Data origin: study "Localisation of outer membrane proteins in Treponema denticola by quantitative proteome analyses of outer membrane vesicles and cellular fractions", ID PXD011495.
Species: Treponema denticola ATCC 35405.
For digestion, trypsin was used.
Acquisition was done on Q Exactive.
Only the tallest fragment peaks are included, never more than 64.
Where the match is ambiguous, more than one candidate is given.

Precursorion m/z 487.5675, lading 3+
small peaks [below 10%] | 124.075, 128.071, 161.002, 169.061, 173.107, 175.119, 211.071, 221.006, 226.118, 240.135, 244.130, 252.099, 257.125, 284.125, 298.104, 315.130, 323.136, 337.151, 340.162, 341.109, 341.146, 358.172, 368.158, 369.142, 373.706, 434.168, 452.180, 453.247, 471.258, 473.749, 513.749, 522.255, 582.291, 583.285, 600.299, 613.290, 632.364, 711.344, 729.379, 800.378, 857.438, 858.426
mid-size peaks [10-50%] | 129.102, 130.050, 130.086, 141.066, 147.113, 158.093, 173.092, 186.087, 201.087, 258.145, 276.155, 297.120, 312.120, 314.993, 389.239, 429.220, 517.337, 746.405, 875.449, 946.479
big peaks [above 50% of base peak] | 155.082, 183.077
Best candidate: EAEANAENDKLEK
Assignment confidence: 0.99
Mods: none | Formula: C59H97N17O26 | Error: +1.1 ppm | Explained intensity: 65% | Bonds covered: 9 of 12 | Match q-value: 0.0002 | Organism: Treponema denticola | Residues whose order the peaks leave open: E1-A2, E3-N5
Assignments:
147.113: y1 +K
276.155: y2 +E
389.239: y3 +L
517.337: y4 +K
632.364: y5 +D
746.405: y6 +N
373.706: y6^2+
875.449: y7 +E
946.479: y8 +A
473.749: y8^2+
201.087: b2 +EA
129.102: y1-H2O
130.086: y1-NH3
258.145: y2-H2O
729.379: y6-NH3
857.438: y7-H2O
858.426: y7-NH3
429.220: y7-H2O^2+
522.255: y9-NH3^2+
183.077: b2-H2O
312.120: b3-H2O
173.092: a2
158.093: internal-AN-CO
186.087: internal-AN
244.130: internal-DK
257.125: internal-ANA
297.120: internal-EAN-H2O
315.130: internal-EAN
358.172: internal-NDK
471.258: internal-NDKL